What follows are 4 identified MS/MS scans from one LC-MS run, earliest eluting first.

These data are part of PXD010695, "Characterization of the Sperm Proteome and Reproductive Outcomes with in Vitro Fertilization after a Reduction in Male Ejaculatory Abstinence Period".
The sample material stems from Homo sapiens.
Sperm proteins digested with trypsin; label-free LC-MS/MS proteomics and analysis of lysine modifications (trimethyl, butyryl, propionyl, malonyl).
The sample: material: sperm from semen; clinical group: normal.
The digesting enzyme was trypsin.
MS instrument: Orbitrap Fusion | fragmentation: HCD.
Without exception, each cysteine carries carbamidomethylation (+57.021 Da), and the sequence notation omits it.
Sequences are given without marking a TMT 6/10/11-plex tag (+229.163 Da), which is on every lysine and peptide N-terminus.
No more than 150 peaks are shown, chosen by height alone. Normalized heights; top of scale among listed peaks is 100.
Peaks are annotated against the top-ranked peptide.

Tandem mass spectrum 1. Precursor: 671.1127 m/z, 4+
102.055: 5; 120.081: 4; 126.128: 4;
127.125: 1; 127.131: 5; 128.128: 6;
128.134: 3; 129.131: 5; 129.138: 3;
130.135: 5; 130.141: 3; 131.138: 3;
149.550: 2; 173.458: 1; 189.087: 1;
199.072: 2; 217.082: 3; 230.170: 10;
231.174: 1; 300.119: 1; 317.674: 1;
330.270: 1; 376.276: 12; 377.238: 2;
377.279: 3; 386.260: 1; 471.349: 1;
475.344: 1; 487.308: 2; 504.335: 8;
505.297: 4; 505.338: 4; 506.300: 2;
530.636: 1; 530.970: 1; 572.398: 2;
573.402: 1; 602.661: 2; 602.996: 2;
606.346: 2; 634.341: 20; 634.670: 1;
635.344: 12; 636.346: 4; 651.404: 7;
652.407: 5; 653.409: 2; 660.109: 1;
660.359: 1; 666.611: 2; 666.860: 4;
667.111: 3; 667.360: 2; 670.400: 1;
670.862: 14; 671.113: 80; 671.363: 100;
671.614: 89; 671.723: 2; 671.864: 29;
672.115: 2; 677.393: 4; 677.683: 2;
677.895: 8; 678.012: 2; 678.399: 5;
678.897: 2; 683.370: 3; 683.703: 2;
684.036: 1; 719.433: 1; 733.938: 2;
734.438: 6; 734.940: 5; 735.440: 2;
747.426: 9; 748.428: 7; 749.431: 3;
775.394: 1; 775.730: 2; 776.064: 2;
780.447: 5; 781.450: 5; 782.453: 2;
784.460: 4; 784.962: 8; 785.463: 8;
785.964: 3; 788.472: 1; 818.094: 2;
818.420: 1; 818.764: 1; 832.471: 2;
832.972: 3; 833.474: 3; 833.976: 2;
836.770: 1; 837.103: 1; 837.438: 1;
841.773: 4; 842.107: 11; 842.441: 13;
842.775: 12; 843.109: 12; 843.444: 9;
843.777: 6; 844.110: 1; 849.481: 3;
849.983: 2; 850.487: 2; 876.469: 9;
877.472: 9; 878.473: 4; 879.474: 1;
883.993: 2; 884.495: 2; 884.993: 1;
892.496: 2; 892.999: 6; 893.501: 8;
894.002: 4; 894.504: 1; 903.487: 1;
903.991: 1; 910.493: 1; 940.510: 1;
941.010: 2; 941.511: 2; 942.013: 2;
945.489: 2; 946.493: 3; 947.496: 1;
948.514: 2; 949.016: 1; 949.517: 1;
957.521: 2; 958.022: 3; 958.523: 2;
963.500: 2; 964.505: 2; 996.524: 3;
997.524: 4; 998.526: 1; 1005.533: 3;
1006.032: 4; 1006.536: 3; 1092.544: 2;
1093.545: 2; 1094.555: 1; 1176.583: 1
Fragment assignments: immonium E = 102.055, immonium F = 120.081, reporter ion = 126.128, reporter ion = 127.125, reporter ion = 127.131, reporter ion = 128.128, reporter ion = 128.134, reporter ion = 129.131, reporter ion = 129.138, reporter ion = 130.135, reporter ion = 130.141, reporter ion = 131.138, ES-28 internal = 189.087, ES-18 internal = 199.072, ES internal = 217.082, intact tag = 230.170, intact tag M+1 = 231.174, y1 = 376.276, b1 = 377.238, y1 M+1 = 377.279, LK internal = 471.349, y2-17 = 487.308, y2 = 504.335, b2 = 505.297, y2 M+1 = 505.338, b2 M+1 = 506.300, TLK internal = 572.398, TLK internal M+1 = 573.402, y11^3+ = 602.661, y11^3+ M+1 = 602.996, a3 = 606.346, b3 = 634.341, b3 M+1 = 635.344, b3 M+2 = 636.346, y3 = 651.404, y3 M+1 = 652.407, y3 M+2 = 653.409, precursor-18^4+ = 666.611, precursor-17^4+ = 666.860, precursor-17^4+ M+1 = 667.111, precursor-17^4+ M+2 = 667.360, precursor^4+ = 671.113, precursor^4+ M+1 = 671.363, precursor^4+ M+2 = 671.614, precursor^4+ M+3 = 671.864, y7^2+ = 677.393, y13^3+ = 683.370, y13^3+ M+1 = 683.703, y13^3+ M+2 = 684.036, a4 = 719.433, y8^2+ = 733.938, b4 = 747.426, b4 M+1 = 748.428, b4 M+2 = 749.431, y4 = 780.447, y9^2+ = 784.460, b5 = 876.469, b5 M+1 = 877.472, b5 M+2 = 878.473, b5 M+3 = 879.474, y11^2+ = 903.487, y11^2+ M+1 = 903.991, b6-18 = 945.489, b6-18 M+1 = 946.493, b6-18 M+2 = 947.496, b6 = 963.500, b6 M+1 = 964.505, y6 = 996.524
Sequence: FQELESETLKSEEFQK plus a sodium ion in place of a proton (+21.982 Da), site not determined
Est. probability: 0.90
Other possibilities: none
From protein: Prostatic acid phosphatase (ACP3, P15309) | Species: Homo sapiens

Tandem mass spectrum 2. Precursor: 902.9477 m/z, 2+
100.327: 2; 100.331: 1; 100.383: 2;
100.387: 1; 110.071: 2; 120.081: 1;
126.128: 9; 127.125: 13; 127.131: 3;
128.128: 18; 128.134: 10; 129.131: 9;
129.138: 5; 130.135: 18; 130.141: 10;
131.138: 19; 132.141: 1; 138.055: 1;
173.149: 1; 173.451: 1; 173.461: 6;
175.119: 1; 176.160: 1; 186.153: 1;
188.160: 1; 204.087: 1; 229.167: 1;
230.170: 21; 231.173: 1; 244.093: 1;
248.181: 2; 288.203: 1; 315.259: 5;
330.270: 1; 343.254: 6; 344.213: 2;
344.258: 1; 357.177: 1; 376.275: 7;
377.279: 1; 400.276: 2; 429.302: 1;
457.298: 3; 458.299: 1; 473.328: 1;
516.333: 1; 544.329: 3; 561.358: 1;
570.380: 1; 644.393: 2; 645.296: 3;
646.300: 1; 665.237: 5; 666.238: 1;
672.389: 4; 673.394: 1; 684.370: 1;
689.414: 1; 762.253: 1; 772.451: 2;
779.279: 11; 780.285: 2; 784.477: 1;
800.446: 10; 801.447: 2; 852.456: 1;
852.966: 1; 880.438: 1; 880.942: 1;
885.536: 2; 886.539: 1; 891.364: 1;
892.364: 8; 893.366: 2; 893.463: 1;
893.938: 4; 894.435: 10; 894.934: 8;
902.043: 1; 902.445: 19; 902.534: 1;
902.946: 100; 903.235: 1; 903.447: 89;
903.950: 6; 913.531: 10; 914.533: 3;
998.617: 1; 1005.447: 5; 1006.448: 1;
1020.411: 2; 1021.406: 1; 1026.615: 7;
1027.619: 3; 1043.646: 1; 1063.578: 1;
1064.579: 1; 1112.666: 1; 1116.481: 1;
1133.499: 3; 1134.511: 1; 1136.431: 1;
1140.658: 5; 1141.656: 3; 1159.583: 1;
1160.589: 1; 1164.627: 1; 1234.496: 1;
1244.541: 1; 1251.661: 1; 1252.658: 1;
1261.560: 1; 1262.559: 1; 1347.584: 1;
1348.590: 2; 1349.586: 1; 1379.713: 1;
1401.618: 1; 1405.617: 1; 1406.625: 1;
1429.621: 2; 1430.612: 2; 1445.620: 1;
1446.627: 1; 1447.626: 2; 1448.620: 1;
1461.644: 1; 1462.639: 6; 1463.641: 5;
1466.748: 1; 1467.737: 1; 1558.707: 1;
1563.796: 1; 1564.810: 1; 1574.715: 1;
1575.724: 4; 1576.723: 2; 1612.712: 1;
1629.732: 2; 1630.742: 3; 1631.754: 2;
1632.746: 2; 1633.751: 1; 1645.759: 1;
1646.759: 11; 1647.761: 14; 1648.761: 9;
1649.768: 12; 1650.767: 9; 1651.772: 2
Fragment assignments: immonium H = 110.071, reporter ion = 126.128, reporter ion = 127.125, reporter ion = 127.131, reporter ion = 128.128, reporter ion = 128.134, reporter ion = 129.131, reporter ion = 129.138, reporter ion = 130.135, reporter ion = 130.141, reporter ion = 131.138, reporter ion M+1 = 132.141, y1 = 175.119, intact tag = 230.170, intact tag M+1 = 231.173, b1 = 344.213, a2 = 429.302, b2 = 457.298, b2 M+1 = 458.299, b3 = 570.380, y5 = 645.296, y5 M+1 = 646.300, b5 = 784.477, y7 = 891.364, y7 M+1 = 892.364, y7 M+2 = 893.366, precursor^2+ = 902.445, precursor^2+ M+1 = 902.946, precursor^2+ M+2 = 903.447, precursor^2+ M+3 = 903.950, y8 = 1020.411, y8 M+1 = 1021.406, b8 = 1159.583, b8 M+1 = 1160.589, y10 = 1234.496, y11 = 1347.584, y11 M+1 = 1348.590, y11 M+2 = 1349.586
Sequence: NILVDEMDMMHAR at M+1
Est. probability: 0.90
Other possibilities: none
From protein: IQ domain-containing protein N (IQCN, Q9H0B3) | Species: Homo sapiens

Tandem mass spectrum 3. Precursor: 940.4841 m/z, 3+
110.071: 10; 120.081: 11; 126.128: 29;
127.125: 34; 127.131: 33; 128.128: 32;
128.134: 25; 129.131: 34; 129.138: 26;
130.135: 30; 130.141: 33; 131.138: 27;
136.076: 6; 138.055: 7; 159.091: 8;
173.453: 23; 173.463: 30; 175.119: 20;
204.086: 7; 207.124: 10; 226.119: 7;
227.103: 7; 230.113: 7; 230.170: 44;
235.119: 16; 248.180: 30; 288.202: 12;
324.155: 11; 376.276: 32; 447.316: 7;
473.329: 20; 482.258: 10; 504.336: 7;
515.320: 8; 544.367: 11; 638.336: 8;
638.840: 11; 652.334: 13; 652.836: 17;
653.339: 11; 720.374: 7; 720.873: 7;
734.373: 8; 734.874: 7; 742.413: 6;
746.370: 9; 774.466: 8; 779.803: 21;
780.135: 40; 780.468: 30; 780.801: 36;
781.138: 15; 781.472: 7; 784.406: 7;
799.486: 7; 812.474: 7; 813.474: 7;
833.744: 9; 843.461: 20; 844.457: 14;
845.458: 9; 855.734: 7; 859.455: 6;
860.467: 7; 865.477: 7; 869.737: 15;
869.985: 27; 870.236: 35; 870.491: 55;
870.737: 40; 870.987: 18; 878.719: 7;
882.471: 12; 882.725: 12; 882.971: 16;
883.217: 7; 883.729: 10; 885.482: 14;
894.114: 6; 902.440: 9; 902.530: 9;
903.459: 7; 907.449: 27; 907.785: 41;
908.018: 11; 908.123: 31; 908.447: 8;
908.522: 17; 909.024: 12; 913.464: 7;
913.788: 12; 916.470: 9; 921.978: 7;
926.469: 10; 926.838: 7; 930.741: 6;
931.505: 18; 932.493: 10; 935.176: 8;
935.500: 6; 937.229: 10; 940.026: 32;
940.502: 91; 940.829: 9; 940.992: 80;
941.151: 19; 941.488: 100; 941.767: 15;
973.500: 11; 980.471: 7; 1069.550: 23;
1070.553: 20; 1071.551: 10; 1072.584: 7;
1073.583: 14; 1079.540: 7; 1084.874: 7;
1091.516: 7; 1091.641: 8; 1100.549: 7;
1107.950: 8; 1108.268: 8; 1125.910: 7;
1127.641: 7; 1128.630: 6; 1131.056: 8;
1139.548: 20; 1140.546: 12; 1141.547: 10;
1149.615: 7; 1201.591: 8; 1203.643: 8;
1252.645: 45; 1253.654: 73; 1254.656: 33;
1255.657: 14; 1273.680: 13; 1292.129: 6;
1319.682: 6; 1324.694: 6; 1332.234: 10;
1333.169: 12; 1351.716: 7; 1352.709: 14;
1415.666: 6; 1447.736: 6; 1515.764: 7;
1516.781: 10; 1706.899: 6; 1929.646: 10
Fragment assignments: immonium H = 110.071, immonium F = 120.081, reporter ion = 126.128, reporter ion = 127.125, reporter ion = 127.131, reporter ion = 128.128, reporter ion = 128.134, reporter ion = 129.131, reporter ion = 129.138, reporter ion = 130.135, reporter ion = 130.141, reporter ion = 131.138, immonium Y = 136.076, y1 = 175.119, intact tag = 230.170, y2 = 288.202, b2 = 482.258, b9^2+ = 652.334, b9^2+ M+1 = 652.836, b9^2+ M+2 = 653.339, b4 = 742.413, b5 = 843.461, b5 M+1 = 844.457, b5 M+2 = 845.458, b7 = 1069.550, b7 M+1 = 1070.553, b7 M+2 = 1071.551, b17^2+ = 1079.540, b19^2+ = 1201.591, y11 = 1252.645, y11 M+1 = 1253.654, y11 M+2 = 1254.656, y11 M+3 = 1255.657, y12 = 1351.716, y12 M+1 = 1352.709
Sequence: HDLFTPEPHYVPGYAGFFPQLR at M+2
Est. probability: 0.85
Other possibilities: none
From protein: Ciliary microtubule inner protein 2A (CIMIP2A, Q6J272) | Species: Homo sapiens

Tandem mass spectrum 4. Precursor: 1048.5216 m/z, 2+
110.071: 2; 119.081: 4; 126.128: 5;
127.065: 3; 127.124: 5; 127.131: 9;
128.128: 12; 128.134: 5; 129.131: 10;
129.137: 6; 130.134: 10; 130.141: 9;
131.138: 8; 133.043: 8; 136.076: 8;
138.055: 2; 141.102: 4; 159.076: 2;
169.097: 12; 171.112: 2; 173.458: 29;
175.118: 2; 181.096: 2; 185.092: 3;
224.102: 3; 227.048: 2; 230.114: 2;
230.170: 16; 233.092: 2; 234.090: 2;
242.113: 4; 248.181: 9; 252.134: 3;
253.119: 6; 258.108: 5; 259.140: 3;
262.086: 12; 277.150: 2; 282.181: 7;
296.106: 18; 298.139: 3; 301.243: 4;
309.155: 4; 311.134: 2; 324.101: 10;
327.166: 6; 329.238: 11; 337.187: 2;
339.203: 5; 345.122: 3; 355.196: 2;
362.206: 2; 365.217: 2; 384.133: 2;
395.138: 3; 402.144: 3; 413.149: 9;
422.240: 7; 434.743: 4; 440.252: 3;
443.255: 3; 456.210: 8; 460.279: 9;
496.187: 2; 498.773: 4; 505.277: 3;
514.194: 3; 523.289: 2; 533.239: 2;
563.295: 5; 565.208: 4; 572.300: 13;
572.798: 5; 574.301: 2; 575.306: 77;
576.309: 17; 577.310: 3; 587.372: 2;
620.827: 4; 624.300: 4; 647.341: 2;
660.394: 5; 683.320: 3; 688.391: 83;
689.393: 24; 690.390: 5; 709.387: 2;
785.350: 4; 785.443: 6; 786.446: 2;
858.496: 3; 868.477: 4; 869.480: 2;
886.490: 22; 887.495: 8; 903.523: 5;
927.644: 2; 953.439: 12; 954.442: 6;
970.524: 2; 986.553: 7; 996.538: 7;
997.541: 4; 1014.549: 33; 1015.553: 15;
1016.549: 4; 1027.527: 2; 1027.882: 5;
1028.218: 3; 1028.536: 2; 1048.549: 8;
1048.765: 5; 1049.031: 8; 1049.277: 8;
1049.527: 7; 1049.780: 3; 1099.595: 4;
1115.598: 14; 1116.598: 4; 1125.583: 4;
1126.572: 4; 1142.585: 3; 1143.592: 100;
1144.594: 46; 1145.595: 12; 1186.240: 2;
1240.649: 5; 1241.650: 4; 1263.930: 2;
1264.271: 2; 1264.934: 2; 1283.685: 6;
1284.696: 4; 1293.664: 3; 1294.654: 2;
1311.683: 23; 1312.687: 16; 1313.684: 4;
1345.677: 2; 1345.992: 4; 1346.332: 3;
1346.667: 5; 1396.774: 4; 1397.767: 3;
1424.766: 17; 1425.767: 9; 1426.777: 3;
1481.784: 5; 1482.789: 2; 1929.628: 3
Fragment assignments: reporter ion = 126.128, reporter ion = 127.124, reporter ion = 127.131, reporter ion = 128.128, reporter ion = 128.134, reporter ion = 129.131, reporter ion = 129.137, reporter ion = 130.134, reporter ion = 130.141, reporter ion = 131.138, immonium C(cam) = 133.043, immonium Y = 136.076, PA-28 internal = 141.102, GT internal = 159.076, PA internal = 169.097, LG internal = 171.112, TQ internal = 230.114, intact tag = 230.170, TC-28 internal = 234.090, y2 = 253.119, QE internal = 258.108, TC internal = 262.086, PAL internal = 282.181, CY-28 internal = 296.106, EPA internal = 298.139, a1 = 301.243, PTQ-18 internal = 309.155, CY internal = 324.101, PTQ internal = 327.166, b1 = 329.238, PALG internal = 339.203, y3-18 = 395.138, y3 = 413.149, LPTQ internal = 440.252, PTQE internal = 456.210, b2 = 460.279, y4-18 = 496.187, y4 = 514.194, b3 = 575.306, b3 M+1 = 576.309, b3 M+2 = 577.310, PTQEPA internal = 624.300, a4 = 660.394, b4 = 688.391, b4 M+1 = 689.393, b4 M+2 = 690.390, y7 = 785.350, b5 = 785.443, b5 M+1 = 786.446, a6 = 858.496, b6-18 = 868.477, b6-18 M+1 = 869.480, b6 = 886.490, b6 M+1 = 887.495, y9 = 953.439, y9 M+1 = 954.442, a7 = 986.553, b7-18 = 996.538, b7-18 M+1 = 997.541, b7 = 1014.549, b7 M+1 = 1015.553, b7 M+2 = 1016.549, a8 = 1115.598, a8 M+1 = 1116.598, b8-18 = 1125.583, b8-17 = 1126.572, b8 = 1143.592, b8 M+1 = 1144.594, b8 M+2 = 1145.595, b9 = 1240.649, b9 M+1 = 1241.650, a10 = 1283.685, a10 M+1 = 1284.696, b10-18 = 1293.664, b10 = 1311.683, b10 M+1 = 1312.687, b10 M+2 = 1313.684, a11 = 1396.774, a11 M+1 = 1397.767, b11 = 1424.766, b11 M+1 = 1425.767, b11 M+2 = 1426.777, b12 = 1481.784, b12 M+1 = 1482.789
Sequence: VMDLPTQEPALGTTCYA
Est. probability: 0.99
Other possibilities: none
Mass error: +5.6 ppm | From protein: Prostate-specific antigen (KLK3, P07288) | Species: Homo sapiens